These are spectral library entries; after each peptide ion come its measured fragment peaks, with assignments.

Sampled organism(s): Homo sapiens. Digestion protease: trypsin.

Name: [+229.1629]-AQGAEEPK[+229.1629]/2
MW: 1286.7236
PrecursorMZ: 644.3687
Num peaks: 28
101.071 39 immonium Q
110.072 56
111.345 37
175.118 90
176.159 47
216.114 53
230.171 905 tag ion
248.181 48
267.238 43
273.212 167 a1
301.206 245 b1
376.278 98 y1
429.267 155 b2
473.329 999 y2
486.289 77 b3
548.361 56
557.326 170 b4
599.691 47
658.381 71
686.367 357 b5
787.406 81
802.447 61 y5
815.408 517 b6
859.469 94 y6
987.551 60
1129.606 203
1132.610 60
1133.608 147
Estimated confidence: 99%

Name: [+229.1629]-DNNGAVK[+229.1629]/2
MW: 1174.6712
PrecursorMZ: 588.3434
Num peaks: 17
110.071 91
116.645 82
226.172 77
230.170 999 tag ion
241.806 70
338.368 83
345.196 106 b1
376.275 126 y1
455.652 78
475.349 80
603.401 113 y4
630.304 134 b4
675.653 97
701.339 129 b5
1018.548 132
1021.581 135
1161.094 86
Estimated confidence: 99%

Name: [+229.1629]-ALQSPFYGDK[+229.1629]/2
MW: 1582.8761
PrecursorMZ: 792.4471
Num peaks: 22
110.796 50
205.107 51
230.170 999 tag ion
273.212 235 a1
301.208 606 b1
376.275 423 y1
386.297 108 a2
414.291 356 b2
514.357 85 a3
542.353 492 b3
548.325 230 y3
601.387 78 a4
629.384 250 b4
658.171 57
711.393 198 y4
955.505 350 y6
1042.539 84 y7
1052.692 53
1117.794 57
1174.284 64
1208.621 56 b9
1426.766 72
Estimated confidence: 99%

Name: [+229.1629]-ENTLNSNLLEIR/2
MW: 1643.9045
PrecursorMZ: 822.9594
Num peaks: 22
112.050 90
159.983 102
175.118 999 y1
224.853 130
230.170 585 tag ion
288.203 957 y2
331.219 260 a1
359.211 426 b1
367.375 111
549.836 121
574.303 418 b3
783.394 144
801.426 235 b5
844.473 183 y7
1002.506 420 b7
1239.584 132
1286.717 432 y11
1357.718 191 b10
1410.401 140
1487.787 205
1490.794 755
1555.842 151
Estimated confidence: 99%